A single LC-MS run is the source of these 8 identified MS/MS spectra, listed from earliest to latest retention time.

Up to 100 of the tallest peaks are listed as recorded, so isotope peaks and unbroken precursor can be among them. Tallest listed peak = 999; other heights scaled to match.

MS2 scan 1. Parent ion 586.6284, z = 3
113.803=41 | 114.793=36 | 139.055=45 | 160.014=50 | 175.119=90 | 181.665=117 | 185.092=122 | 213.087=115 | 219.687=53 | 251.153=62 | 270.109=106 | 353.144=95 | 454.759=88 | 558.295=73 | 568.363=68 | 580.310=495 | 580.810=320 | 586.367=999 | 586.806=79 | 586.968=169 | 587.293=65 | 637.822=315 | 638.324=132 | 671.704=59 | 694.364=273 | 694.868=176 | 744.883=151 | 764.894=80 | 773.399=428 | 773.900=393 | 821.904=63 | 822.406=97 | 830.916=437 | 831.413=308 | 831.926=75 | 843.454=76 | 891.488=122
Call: PDGTIDGGHPQRPASPR
How sure: firm, 99%
Lower-ranked matches: none
Mods: none
Elemental formula: C73H116N26O25
Bond coverage: 8 of 16
Precursor neutral mass: 1756.863 Da
Annotated peaks:
ion	m/z
y1	175.12
a2	185.09
b2	213.09
b3	270.11
b4-H2O	353.14
y8++	454.76
y11++	580.31
y11++ 13C	580.81
y12++	637.82
y12++ 13C	638.32
y13++	694.36
y13++ 13C	694.87
y14++	744.88
y15-NH3++	764.89
y15++	773.40
y15++ 13C	773.90
y16-H2O++	821.90
y16-NH3++	822.41
y16++	830.92
y16++ 13C	831.41
y8-NH3	891.49

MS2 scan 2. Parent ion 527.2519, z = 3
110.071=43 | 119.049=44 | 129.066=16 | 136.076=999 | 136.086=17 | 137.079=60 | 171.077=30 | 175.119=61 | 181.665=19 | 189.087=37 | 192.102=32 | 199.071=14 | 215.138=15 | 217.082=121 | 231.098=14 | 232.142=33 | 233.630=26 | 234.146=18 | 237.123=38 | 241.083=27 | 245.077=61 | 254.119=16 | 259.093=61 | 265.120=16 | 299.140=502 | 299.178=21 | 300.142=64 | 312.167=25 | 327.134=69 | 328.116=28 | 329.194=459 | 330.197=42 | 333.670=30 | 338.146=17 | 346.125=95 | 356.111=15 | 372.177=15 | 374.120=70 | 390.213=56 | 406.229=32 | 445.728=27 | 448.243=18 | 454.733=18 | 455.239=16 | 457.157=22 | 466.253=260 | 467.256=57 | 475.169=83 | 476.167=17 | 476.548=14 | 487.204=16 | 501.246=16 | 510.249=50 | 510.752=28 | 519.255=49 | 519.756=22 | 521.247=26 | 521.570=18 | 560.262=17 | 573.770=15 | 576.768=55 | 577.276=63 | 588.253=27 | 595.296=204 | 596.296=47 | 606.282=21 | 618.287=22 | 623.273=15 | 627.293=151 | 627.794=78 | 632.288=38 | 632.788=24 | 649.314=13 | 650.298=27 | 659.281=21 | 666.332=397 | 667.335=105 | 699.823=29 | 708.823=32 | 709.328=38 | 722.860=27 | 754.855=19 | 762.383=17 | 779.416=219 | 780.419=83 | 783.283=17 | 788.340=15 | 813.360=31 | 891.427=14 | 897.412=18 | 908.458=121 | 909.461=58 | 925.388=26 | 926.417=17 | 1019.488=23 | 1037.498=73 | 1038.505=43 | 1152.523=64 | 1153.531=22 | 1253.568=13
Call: AGQLHM(ox)IYEDTASK
How sure: firm, 99%
Lower-ranked matches: none
Mods: oxidation on M6
Elemental formula: C67H106N18O24S
Bond coverage: 6 of 13
Precursor neutral mass: 1578.734 Da
Annotated peaks:
ion	m/z
Imm-H	110.07
b2	129.07
Imm-Y	136.08
Imm-Y 13C	137.08
y2	234.15
int. EDT	346.13
y4	406.23
precursor-NH3+++	521.57
y6-H2O	632.29
y6	650.30
y13-CH4SO++	722.86
y13++	754.86
y7	813.36
Probably mixed in: YYTDEELAEHPGR, 3+, precursor 527.24. Ions: y1 175.12, y2 232.14, b2 327.13, y3 329.19, y4 466.25, y5 595.30, y6 666.33, y7 779.42, y8 908.46, y9 1037.50, y10 1152.52, y11 1253.57

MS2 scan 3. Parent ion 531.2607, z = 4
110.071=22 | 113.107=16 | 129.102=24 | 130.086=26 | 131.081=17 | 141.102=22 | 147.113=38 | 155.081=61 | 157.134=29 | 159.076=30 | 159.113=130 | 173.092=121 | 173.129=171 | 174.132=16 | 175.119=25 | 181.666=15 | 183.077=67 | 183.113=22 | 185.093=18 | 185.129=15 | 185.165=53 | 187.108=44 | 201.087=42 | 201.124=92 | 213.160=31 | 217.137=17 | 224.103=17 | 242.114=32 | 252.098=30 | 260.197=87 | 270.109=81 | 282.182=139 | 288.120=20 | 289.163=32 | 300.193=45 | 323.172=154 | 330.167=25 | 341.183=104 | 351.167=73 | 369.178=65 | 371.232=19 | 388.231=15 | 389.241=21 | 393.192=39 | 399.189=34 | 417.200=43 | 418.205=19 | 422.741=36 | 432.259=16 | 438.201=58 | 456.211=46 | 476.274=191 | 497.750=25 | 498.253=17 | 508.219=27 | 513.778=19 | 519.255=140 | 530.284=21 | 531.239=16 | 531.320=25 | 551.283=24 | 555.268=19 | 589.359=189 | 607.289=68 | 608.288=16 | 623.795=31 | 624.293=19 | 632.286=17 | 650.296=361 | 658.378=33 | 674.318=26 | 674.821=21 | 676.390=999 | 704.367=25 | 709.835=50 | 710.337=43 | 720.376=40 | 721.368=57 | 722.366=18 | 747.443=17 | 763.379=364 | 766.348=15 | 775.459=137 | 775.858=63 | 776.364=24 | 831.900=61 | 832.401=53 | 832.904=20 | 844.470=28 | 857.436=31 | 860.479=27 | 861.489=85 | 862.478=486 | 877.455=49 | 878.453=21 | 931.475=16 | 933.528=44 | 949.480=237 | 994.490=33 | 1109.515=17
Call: TGTTVLMATHDHHIVDSMR
How sure: good, 90%
Lower-ranked matches: none
Mods: none
Elemental formula: C88H144N28O29S2
Bond coverage: 13 of 18
Precursor neutral mass: 2121.014 Da
Annotated peaks:
ion	m/z
Imm-H	110.07
a2	131.08
b2	159.08
y1	175.12
b3-H2O	242.11
y3	393.19
y8++	497.75
y8++ 13C	498.25
y4	508.22
y9++	555.27
y5	607.29
y5 13C	608.29
y10++	623.80
y10++ 13C	624.29
y11++	674.32
y11++ 13C	674.82
b7	704.37
y12++	709.84
y12++ 13C	710.34
y6	720.38
y13-H2O++	766.35
y14++	831.90
y14++ 13C	832.40
y14++ 13C2	832.90
y7	857.44
y8	994.49
y9	1109.52

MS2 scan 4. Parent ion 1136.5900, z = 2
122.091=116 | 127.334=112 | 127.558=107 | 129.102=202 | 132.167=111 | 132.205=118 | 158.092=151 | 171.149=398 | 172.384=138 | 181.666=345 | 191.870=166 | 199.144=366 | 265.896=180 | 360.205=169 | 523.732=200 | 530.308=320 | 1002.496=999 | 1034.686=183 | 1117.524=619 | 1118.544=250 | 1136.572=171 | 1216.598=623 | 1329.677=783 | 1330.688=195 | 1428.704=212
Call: VVVSKDDTVIVDGGGTAEAVANR
How sure: good, 90%
Lower-ranked matches: none
Mods: none
Elemental formula: C95H162N28O36
Bond coverage: 6 of 22
Precursor neutral mass: 2271.165 Da
Annotated peaks:
ion	m/z
y1-NH3	158.09
a2	171.15
b2	199.14
y5	530.31
y11	1002.50
y12	1117.52
y13	1216.60
y14	1329.68
y14 13C	1330.69

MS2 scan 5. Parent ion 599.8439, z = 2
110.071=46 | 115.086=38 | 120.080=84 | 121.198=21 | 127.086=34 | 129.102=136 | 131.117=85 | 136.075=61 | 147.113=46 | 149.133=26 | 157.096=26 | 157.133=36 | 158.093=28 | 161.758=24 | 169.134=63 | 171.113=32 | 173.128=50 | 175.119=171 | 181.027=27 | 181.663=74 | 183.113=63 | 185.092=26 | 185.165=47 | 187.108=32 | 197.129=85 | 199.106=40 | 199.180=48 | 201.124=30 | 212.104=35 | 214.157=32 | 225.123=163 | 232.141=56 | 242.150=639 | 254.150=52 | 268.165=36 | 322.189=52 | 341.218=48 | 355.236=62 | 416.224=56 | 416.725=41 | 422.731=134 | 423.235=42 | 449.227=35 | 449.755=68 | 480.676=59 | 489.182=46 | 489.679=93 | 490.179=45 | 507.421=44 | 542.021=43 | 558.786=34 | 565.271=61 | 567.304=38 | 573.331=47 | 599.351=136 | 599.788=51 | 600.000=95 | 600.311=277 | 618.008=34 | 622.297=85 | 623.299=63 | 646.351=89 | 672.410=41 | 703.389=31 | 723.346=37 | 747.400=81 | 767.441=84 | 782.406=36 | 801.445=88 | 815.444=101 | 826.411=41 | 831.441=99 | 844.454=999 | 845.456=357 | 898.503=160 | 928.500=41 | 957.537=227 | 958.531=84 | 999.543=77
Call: LQIPTGAETLR
How sure: firm, 99%
Lower-ranked matches: none
Mods: none
Elemental formula: C52H91N15O17
Bond coverage: 5 of 10
Precursor neutral mass: 1197.673 Da
Annotated peaks:
ion	m/z
y1-NH3	158.09
int. PT-CO	171.11
y1	175.12
int. PT	199.11
a2	214.16
b2-NH3	225.12
b2	242.15
b3	355.24
y8++	422.73
y8++ 13C	423.24
y6	646.35
y7	747.40
y8	844.45
y8 13C	845.46
y9	957.54

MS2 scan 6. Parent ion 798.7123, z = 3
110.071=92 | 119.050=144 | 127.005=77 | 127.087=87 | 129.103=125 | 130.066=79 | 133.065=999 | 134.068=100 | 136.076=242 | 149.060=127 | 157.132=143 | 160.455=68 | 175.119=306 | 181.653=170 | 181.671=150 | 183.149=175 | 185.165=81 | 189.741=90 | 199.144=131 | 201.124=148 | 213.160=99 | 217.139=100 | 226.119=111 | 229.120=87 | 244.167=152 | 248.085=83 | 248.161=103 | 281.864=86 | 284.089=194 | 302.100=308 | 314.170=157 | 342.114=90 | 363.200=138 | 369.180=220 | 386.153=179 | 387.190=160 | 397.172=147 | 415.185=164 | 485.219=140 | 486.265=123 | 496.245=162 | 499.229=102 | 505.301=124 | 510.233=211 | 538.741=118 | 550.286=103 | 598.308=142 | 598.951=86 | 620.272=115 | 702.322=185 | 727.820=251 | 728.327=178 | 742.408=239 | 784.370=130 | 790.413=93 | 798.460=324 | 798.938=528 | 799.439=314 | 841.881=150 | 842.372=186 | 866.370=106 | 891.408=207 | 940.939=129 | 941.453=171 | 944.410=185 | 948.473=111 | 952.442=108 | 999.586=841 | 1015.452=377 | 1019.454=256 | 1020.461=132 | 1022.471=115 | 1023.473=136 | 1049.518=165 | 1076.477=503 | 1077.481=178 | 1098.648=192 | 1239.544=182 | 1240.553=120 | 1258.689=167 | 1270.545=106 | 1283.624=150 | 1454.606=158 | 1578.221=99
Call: EGDIVVVDIGGTYGPGYHSDSTR
How sure: firm, 99%
Lower-ranked matches: none
Mods: none
Elemental formula: C103H156N28O38
Bond coverage: 13 of 22
Precursor neutral mass: 2393.115 Da
Annotated peaks:
ion	m/z
Imm-H	110.07
Imm-Y	136.08
y1	175.12
b3-H2O	284.09
b3	302.10
int. VVD	314.17
y3	363.20
a4	387.19
b4-H2O	397.17
b4	415.19
b5-H2O	496.25
y9++	510.23
y10++	538.74
y11++	620.27
y6	702.32
y14++	727.82
y14++ 13C	728.33
y15++	784.37
y16++	841.88
y17++	891.41
y18++	940.94
y9	1019.45
y9 13C	1020.46
y10	1076.48
y10 13C	1077.48
y11	1239.54
y11 13C	1240.55
Probably mixed in: LPQC(cam)VPNAVLGTVTK, 2+, precursor 798.94. Ions: y2 248.16, y5 505.30, y10 999.59, y11 1098.65, y12 1258.69

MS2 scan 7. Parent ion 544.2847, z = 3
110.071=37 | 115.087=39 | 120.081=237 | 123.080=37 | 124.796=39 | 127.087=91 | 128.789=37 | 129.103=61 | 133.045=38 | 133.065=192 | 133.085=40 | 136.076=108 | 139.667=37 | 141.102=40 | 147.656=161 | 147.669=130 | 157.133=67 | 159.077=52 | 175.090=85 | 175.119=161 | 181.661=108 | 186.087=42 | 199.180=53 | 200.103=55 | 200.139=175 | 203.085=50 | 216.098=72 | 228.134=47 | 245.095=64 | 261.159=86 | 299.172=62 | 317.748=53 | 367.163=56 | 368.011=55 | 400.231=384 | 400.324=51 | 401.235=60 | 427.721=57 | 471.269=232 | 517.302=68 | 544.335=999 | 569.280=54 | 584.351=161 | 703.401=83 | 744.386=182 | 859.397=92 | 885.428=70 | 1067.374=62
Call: NLFELAAQC(cam)LAPGAR
How sure: good, 90%
Lower-ranked matches: none
Mods: carbamidomethylation on C9
Elemental formula: C71H115N21O21S
Bond coverage: 6 of 14
Precursor neutral mass: 1629.832 Da
Annotated peaks:
ion	m/z
Imm-F	120.08
Imm-C(cam)	133.05
y1	175.12
a2	200.14
b2	228.13
y4	400.23
y4 13C	401.24
y5	471.27
y6	584.35
y7	744.39

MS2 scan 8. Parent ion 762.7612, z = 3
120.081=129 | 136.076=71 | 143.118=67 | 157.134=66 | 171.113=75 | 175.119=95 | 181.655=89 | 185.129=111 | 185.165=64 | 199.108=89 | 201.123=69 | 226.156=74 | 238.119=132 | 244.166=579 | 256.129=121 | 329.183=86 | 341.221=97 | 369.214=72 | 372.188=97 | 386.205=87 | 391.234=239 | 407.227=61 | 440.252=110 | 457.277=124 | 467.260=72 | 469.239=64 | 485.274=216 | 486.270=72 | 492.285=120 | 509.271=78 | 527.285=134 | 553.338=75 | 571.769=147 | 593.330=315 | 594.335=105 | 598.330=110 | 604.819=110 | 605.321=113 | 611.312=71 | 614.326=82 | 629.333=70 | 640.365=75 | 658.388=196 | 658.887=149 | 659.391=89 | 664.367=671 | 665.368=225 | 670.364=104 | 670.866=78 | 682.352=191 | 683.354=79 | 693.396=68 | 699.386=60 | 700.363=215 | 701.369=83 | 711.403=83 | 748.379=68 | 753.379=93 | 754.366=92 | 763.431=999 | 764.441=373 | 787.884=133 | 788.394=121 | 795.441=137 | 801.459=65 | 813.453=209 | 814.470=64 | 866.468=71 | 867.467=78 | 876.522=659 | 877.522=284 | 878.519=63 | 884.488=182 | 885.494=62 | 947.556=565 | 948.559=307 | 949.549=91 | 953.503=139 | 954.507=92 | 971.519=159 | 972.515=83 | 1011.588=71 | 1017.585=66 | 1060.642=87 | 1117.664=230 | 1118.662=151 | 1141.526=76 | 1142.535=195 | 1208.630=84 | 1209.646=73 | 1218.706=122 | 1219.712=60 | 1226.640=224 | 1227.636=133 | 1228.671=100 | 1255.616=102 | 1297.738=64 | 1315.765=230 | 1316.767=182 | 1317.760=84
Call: LSQGVGSAIASPTGLALVATTFPK
How sure: firm, 99%
Lower-ranked matches: none
Mods: none
Elemental formula: C103H172N26O32
Bond coverage: 19 of 23
Precursor neutral mass: 2285.262 Da
Annotated peaks:
ion	m/z
Imm-F	120.08
int. GL-CO	143.12
int. AI-CO	157.13
int. GL	171.11
int. AI	185.13
int. PT	199.11
b2	201.12
y2-H2O	226.16
int. ASP-H2O	238.12
y2	244.17
int. ASP	256.13
b3	329.18
int. IASP	369.21
int. SQGV	372.19
b4	386.21
y3	391.23
int. PTGLA	440.25
a5	457.28
b5-H2O	467.26
b5	485.27
y4	492.29
int. PTGLAL	553.34
y5	593.33
y5 13C	594.34
b7-H2O	611.31
b7	629.33
y13++	658.39
y13++ 13C	658.89
y13++ 13C2	659.39
y6	664.37
y6 13C	665.37
b8-H2O	682.35
b8-H2O 13C	683.35
y14-NH3++	693.40
b8	700.36
b8 13C	701.37
b9-H2O	795.44
b9	813.45
b10-H2O	866.47
b10-NH3	867.47
y8	876.52
y8 13C	877.52
y8 13C2	878.52
b10	884.49
b10 13C	885.49
y9	947.56
y9 13C	948.56
b11-H2O	953.50
b11-H2O 13C	954.51
b11	971.52
b11 13C	972.52
y10	1060.64
y11	1117.66
y11 13C	1118.66
b14-H2O	1208.63
y12	1218.71
y12 13C	1219.71
b14	1226.64
b14 13C	1227.64
y13	1315.77
y13 13C	1316.77
y13 13C2	1317.76

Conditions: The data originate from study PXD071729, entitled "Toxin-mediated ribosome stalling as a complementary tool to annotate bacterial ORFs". The material is from Mycobacterium tuberculosis H37Rv. Cleaved with trypsin. Data were collected on Orbitrap Eclipse.